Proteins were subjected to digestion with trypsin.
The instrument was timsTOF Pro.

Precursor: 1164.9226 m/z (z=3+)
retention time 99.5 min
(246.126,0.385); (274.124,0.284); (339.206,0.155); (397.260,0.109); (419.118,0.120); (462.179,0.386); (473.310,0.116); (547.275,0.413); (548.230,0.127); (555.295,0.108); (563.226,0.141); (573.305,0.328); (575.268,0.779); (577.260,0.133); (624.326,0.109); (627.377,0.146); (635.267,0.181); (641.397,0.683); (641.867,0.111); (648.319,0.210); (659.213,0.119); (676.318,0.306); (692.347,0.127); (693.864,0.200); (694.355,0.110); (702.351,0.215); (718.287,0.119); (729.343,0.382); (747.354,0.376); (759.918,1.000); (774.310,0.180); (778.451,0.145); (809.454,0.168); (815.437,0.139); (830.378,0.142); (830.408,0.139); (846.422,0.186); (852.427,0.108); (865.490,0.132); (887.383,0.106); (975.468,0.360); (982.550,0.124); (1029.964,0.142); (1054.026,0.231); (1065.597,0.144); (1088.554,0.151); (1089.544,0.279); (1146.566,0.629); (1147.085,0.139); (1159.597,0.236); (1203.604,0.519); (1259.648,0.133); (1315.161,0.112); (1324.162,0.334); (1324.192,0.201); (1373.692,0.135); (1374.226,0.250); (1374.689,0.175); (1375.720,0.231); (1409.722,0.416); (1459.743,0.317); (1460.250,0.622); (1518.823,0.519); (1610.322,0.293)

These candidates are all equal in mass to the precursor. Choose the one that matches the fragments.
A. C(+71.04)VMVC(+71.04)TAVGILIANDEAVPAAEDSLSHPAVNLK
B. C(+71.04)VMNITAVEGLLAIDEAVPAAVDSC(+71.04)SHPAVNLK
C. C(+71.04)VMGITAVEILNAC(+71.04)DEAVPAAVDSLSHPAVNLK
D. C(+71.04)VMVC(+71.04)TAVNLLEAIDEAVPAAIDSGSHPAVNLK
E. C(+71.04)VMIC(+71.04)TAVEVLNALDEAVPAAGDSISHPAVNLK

C, C(+71.04)VMGITAVEILNAC(+71.04)DEAVPAAVDSLSHPAVNLK.

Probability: 0.99
Peaks accounted for:
y4 473.310
y6 641.397
y7 778.451
y8 865.490
y10 1065.597
y15 1518.823
y15++ 759.918
y16++ 809.454
y20++ 1054.026
y21++ 1089.544
y22++ 1146.566
y24++ 1259.648
y25++ 1324.162
y26++ 1373.692
y28++ 1459.743
y31++ 1610.322
b2 274.124
b4 462.179
b5 575.268
b6 676.318
b7 747.354
b8 846.422
b9 975.468
b10 1088.554
y25-H2O++ 1315.161
b7-H2O 729.343
a2 246.126
a5 547.275
a6 648.319
y28++ isotope 1460.250